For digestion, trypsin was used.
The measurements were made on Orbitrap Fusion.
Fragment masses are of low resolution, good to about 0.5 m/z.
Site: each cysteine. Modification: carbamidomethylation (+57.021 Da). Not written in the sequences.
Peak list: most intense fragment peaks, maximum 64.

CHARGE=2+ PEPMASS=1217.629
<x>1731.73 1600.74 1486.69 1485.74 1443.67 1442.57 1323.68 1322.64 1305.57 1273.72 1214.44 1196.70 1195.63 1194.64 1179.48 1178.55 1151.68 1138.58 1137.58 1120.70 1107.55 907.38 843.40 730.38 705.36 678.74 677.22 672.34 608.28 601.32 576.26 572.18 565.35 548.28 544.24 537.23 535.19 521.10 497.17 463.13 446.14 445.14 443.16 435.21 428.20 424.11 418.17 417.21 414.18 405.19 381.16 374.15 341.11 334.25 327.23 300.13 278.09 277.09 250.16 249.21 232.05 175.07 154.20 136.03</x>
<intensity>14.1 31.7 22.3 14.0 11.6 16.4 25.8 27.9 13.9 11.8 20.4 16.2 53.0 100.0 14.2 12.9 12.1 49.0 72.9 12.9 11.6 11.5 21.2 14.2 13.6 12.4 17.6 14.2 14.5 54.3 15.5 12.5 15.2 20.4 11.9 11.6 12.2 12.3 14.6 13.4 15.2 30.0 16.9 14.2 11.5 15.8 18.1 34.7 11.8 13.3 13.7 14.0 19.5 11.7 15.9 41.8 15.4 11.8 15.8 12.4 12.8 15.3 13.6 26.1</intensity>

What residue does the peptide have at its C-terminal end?
Arginine (R).

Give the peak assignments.
175.07 → y1 +R
417.21 → y3 +LE
601.32 → y5 +AI
1137.58 → y10
1194.64 → y11 +G
1322.64 → y12 +Q
1485.74 → y13 +Y
300.13 → b3 +EGI
463.13 → b4 +Y
576.26 → b5 +I
445.14 → b4-H2O
435.21 → a4
548.28 → a5
136.03 → immonium Y
1138.58 → y10 13C
1195.63 → y11 13C
1323.68 → y12 13C

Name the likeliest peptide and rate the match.
EGIYIQMNYQGPPTQIAILER
Match confidence: secure

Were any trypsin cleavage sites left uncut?
Zero missed sites.